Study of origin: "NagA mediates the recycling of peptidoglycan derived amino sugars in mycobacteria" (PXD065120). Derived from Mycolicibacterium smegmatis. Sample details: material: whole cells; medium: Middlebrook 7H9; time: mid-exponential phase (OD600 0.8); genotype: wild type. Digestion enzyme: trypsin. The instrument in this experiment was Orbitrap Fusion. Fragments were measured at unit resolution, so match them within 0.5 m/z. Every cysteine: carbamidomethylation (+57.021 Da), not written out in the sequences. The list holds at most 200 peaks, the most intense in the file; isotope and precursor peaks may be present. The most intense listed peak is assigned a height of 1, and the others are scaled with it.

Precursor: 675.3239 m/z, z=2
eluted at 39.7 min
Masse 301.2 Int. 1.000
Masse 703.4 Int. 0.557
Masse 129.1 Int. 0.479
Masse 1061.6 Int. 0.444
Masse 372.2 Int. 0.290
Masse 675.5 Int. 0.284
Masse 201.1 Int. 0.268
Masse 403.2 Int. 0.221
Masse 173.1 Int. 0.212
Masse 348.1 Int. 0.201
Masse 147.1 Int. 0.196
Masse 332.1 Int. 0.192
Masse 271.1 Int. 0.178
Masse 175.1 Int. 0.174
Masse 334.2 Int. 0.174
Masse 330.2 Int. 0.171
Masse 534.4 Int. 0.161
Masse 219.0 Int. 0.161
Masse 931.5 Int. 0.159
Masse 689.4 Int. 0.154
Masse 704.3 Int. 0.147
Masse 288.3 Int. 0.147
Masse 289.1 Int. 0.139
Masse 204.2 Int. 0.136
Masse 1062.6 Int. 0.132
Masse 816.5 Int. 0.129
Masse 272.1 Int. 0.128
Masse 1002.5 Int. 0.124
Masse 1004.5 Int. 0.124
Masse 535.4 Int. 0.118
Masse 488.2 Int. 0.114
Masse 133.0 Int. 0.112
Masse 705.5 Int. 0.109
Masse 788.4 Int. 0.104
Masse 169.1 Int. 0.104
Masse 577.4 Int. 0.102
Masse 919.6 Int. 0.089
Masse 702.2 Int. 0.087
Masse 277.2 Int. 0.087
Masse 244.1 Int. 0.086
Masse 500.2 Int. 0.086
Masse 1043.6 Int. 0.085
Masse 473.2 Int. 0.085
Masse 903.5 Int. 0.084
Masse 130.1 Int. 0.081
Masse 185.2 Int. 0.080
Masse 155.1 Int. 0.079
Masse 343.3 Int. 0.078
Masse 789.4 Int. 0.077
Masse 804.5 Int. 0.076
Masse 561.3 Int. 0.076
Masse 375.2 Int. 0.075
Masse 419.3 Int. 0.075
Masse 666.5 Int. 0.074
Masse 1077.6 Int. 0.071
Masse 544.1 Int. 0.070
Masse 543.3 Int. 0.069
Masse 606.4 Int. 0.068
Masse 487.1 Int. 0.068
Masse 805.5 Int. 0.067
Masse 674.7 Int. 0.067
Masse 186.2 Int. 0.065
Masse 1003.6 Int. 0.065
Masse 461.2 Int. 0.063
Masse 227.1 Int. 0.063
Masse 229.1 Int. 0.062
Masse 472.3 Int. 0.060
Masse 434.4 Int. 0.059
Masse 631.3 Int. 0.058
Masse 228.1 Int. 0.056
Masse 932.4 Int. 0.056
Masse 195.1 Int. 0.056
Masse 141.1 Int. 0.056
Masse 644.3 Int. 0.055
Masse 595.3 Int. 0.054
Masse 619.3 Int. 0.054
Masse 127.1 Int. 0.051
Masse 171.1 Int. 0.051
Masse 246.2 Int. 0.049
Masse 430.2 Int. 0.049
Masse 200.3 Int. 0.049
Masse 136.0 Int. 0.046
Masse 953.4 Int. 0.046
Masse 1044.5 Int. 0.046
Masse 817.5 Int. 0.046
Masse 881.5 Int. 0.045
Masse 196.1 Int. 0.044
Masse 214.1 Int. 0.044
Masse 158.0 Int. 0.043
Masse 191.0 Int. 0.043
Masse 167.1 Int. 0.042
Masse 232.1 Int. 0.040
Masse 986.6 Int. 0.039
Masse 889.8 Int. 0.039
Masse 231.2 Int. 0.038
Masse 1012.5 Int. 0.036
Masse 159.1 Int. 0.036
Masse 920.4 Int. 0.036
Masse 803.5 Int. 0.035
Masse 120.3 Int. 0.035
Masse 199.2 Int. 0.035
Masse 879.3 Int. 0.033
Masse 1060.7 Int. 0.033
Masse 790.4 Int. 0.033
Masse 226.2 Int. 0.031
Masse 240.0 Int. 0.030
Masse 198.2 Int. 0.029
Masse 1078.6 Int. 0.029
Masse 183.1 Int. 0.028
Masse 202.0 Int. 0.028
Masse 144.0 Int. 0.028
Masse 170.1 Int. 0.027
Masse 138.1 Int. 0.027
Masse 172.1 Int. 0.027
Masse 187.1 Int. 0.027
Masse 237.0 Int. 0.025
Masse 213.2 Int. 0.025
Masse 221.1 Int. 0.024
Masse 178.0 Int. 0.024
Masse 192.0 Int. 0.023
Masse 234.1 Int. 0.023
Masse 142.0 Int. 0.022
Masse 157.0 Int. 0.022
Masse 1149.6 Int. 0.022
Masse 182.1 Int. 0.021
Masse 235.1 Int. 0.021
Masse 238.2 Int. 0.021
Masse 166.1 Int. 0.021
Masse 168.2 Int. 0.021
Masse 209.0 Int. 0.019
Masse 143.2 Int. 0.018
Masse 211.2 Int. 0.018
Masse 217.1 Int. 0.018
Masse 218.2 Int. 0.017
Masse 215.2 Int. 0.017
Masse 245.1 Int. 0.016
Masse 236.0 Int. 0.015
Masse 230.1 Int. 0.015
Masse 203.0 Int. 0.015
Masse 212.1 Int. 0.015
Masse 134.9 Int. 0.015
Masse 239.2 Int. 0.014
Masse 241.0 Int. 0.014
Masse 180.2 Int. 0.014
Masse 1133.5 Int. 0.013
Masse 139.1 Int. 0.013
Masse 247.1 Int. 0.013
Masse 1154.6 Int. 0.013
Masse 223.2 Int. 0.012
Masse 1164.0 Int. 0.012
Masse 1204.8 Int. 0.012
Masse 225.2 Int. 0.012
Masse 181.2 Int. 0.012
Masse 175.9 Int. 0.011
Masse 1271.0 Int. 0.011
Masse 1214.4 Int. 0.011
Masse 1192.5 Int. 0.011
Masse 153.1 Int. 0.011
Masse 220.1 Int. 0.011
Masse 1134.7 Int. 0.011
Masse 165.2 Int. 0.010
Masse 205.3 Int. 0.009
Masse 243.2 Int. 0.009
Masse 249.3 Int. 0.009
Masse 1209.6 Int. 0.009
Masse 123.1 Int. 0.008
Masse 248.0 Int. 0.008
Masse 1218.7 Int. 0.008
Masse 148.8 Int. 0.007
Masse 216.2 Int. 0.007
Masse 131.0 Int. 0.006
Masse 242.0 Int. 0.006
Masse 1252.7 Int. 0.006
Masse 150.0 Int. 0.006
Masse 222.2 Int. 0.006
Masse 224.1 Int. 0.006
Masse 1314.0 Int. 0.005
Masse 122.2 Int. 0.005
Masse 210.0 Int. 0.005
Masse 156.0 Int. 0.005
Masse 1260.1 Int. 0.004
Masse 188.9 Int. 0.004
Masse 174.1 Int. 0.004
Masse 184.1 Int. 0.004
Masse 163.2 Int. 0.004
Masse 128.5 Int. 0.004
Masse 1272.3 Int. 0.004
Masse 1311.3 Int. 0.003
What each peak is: 129.1 y1-18, 136.0 imm(Y), 147.1 y1, 173.1 a2, 183.1 b2-18, 201.1 b2, 204.2 y2, 301.2 y3, 330.2 b3-18, 348.1 b3, 372.2 y4, 419.3 b4, 606.4 y6, 619.3 a6, 703.4 y7, 704.3 y7 isotope, 816.5 y8, 817.5 y8 isotope, 931.5 y9, 932.4 y9 isotope, 1002.5 y10, 1003.6 y10 isotope, 1149.6 y11
Peptide candidates:
- AEM(+15.99)ADLPAYAPGK 99%
Mods: oxidation on M3
Chemical formula: C59H92N14O20S
Precursor mass error: -0.0 ppm
Explained intensity: 35%
Bonds covered: 10 of 12
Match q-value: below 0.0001
From protein: Aromatic amino acid aminotransferase (pat, A0R5X8)
Location: 7-19
Protein's organism: Mycolicibacterium smegmatis
Stretches of unproven order: A1-E2, A8-Y9